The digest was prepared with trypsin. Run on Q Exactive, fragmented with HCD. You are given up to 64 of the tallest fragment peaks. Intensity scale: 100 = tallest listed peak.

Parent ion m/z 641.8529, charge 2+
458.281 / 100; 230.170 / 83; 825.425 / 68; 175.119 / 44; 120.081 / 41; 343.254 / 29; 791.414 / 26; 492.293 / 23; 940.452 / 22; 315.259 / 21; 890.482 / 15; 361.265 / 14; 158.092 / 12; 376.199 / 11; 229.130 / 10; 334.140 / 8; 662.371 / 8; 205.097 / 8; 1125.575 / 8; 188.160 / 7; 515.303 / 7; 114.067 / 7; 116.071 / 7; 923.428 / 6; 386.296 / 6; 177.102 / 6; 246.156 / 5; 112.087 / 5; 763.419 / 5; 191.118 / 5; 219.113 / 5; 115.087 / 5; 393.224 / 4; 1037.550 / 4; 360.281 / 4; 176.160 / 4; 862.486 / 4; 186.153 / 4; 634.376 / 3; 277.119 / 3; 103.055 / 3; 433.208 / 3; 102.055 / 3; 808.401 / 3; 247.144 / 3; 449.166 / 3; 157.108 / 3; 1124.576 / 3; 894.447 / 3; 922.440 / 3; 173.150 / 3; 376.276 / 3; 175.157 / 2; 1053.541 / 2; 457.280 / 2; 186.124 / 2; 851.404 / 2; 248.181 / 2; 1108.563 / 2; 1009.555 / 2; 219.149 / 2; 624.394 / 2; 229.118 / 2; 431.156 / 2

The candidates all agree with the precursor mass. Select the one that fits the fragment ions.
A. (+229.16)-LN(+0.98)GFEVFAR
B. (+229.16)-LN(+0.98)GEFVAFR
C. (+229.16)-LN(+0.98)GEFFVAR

Answer: A
The counts of b and y ions that match are 13 for A, 10 for B and 10 for C.

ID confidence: secure, 99%
Interpreted peaks: b_2 458.281, intact tag 230.170, y_7 825.425, y_1 175.119, immonium F 120.081, b_1 343.254, b_5 791.414, y_4 492.293, y_8 940.452, a_1 315.259, b_6 890.482, y_1-NH3 158.092, y_3-NH3 376.199, y_2-NH3 229.130, int GFE 334.140, b_4 662.371, int GF 205.097, b_3 515.303, y_8-NH3 923.428, int GF-CO 177.102, y_2 246.156, immonium R-NH3 112.087, a_5 763.419, int FA-CO 191.118, int FA 219.113, y_3 393.224, b_7 1037.550, a_6 862.486, a_4 634.376, int FE 277.119, int GFEV 433.208, immonium E 102.055, y_7-NH3 808.401, int VF 247.144, int N(+0.98)GFE 449.166, y_1-H2O 157.108, y_8-H2O 922.440, a_7 1009.555, int VF-CO 219.149, int EV 229.118